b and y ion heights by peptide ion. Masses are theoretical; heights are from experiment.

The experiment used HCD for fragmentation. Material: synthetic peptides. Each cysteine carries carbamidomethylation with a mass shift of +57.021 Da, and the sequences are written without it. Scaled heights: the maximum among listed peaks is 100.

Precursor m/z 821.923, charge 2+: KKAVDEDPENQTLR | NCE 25
#1 175.119[9] y1
#2 257.197[13] b2
#3 328.234[10] b3
#4 427.303[17] b4
#5 542.330[26] b5
#6 671.372[13] b6
#7 734.868[7] b13^2
#8 757.876[57] y13^2
#9 786.399[81] b7
#10 857.448[100] y7
#11 972.474[12] y8
#12 1101.517[29] y9
#13 1216.544[16] y10
#14 1315.612[8] y11
#15 1386.650[21] y12

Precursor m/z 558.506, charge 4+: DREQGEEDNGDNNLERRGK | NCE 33
#1 147.113[3] y1
#2 258.672[3] y4^2
#3 265.122[4] b4^2
#4 272.135[14] b2
#5 293.633[7] b5^2
#6 358.154[4] b6^2
#7 401.178[24] b3
#8 424.885[3] y11^3
#9 436.757[4] y7^2
#10 493.778[48] y8^2
#11 516.336[5] y4
#12 529.237[52] b4
#13 551.292[23] y9^2
#14 568.263[6] y15^3
#15 579.802[94] y10^2
#16 586.258[68] b5
#17 636.824[90] y11^2
#18 694.337[100] y12^2
#19 715.301[62] b6
#20 758.859[75] y13^2
#21 844.343[13] b7
#22 851.891[9] y15^2
#23 959.370[13] b8

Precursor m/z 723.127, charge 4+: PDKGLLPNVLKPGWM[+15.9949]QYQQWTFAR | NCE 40
#1 175.119[100] y1
#2 213.087[37] b2
#3 246.156[15] y2
#4 341.182[35] b3
#5 393.224[24] y3
#6 398.203[14] b4
#7 418.237[6] b8^2
#8 467.771[7] b9^2
#9 494.272[71] y4
#10 511.287[35] b5
#11 624.372[63] b6
#12 680.352[77] y5
#13 808.410[60] y6
#14 831.435[9] y20^3
#15 934.536[15] b9
#16 936.469[54] y7
#17 1099.532[17] y8

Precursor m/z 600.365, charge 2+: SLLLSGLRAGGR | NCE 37
#1 175.119[39] y1
#2 201.123[100] b2
#3 289.162[4] y3
#4 314.207[47] b3
#5 343.706[5] y7^2
#6 360.199[7] y4
#7 387.222[4] y8^2
#8 443.764[8] y9^2
#9 500.307[15] y10^2
#10 556.849[5] y11^2
#11 686.406[7] y7
#12 773.438[12] y8
#13 886.522[11] y9
#14 1025.610[7] b11